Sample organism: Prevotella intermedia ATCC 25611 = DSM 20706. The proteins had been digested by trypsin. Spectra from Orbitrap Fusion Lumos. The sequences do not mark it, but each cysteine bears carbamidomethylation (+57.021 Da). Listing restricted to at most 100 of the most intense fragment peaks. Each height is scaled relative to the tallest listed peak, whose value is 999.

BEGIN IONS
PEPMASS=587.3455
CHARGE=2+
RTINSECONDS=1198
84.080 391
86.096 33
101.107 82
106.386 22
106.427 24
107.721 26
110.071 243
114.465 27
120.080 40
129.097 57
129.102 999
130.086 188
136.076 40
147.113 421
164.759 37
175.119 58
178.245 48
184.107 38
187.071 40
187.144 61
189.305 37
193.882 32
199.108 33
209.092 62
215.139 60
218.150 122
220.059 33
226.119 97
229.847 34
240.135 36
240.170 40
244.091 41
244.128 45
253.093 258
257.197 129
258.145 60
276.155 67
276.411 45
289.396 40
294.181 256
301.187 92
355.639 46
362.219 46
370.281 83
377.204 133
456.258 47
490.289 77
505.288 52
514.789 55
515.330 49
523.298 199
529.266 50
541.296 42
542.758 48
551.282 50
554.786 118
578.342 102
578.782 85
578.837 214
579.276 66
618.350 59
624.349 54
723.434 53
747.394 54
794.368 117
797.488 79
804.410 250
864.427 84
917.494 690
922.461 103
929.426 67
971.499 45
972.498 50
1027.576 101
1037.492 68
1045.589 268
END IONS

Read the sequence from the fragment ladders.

The precursor's neutral mass is 1172.676 Da, given m/z 587.3455 and charge 2+.

Reading from the C-terminal end, the y series starts at water plus a proton (19.018):
y1 147.113: +128.095 = K
y2 276.155: +129.042 = E
y3 377.204: +101.049 = T
y4 490.289: +113.085 = L/I
y5 618.350: +128.061 = Q
y6 747.394: +129.044 = E
y7 804.410: +57.016 = G
y8 917.494: +113.084 = L/I
y9 1045.589: +128.095 = K
Between the last y ion and the whole peptide (MH+): 128.09 = K

Reading from the N-terminal end, the b series starts at a proton (1.007):
b2 257.197: +256.190 = possibly K + K
b3 370.281: +113.084 = L/I
b ion 797.488: +427.207 = a gap, left open
b ion 1027.576: +230.088 = a gap, perhaps E + T
From the final b ion to the full peptide (MH+, water subtracted): 128.10 = K

Sequence matched: KKLGEQLTEK (theoretical mass 1172.676 Da). These steps cannot tell L from I.

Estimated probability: 0.99
Matched peaks: imm. K-NH3 = 84.08 | imm. L/I = 86.10 | a1+ = 101.11 | y1-H2O+ = 129.10 | y1-NH3+ = 130.09 | y1+ = 147.11 | int. GE = 187.07 | int. LT-CO = 187.14 | int. LT = 215.14 | b2-NH3+ = 240.17 | b2+ = 257.20 | y2-H2O+ = 258.15 | y2+ = 276.16 | b3+ = 370.28 | y3+ = 377.20 | y4+ = 490.29 | b9-H2O++ = 505.29 | y9-NH3++ = 514.79 | y9++ = 523.30 | parent-H2O++ = 578.34 | parent-NH3++ = 578.84 | y5+ = 618.35 | y6+ = 747.39 | b7+ = 797.49 | y7+ = 804.41 | y8+ = 917.49 | b9+ = 1027.58 | y9+ = 1045.59